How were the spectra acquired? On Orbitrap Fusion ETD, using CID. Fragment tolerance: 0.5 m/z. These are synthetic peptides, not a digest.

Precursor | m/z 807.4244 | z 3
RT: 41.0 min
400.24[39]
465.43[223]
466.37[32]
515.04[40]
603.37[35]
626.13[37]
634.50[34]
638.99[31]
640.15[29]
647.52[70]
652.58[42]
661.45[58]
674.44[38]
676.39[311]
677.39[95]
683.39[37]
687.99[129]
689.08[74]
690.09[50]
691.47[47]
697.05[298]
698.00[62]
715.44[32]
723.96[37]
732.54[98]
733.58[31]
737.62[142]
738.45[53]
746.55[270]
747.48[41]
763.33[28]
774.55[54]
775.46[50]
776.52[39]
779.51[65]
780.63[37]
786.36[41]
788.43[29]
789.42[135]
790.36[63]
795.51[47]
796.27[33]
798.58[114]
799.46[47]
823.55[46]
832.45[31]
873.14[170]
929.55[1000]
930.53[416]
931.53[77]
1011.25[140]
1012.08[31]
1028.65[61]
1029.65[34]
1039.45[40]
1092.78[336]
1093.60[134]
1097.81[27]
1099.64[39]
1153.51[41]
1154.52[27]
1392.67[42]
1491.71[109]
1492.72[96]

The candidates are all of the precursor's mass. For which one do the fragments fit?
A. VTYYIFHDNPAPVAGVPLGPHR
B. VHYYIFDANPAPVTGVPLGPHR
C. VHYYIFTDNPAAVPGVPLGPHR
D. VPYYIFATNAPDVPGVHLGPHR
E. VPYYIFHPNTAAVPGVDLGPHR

It is C, VHYYIFTDNPAAVPGVPLGPHR.

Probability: 99%
Peak assignments:
  400.24 b3
  465.43 y9^2+
  634.50 y13^2+
  661.45 b11^2+
  676.39 y6 or b5
  687.99 b12-H2O^2+
  691.47 y14^2+
  697.05 b12^2+
  737.62 b13-H2O^2+
  746.55 b13^2+
  832.45 y8
  873.14 y17^2+ or b16^2+
  929.55 y9
  930.53 y9 isotope
  1011.25 y19^2+
  1028.65 y10
  1029.65 y10 isotope
  1039.45 b8
  1092.78 y20^2+
  1099.64 y11
  1153.51 b9
  1154.52 b9 isotope
  1392.67 b12
  1491.71 b13
  1492.72 b13 isotope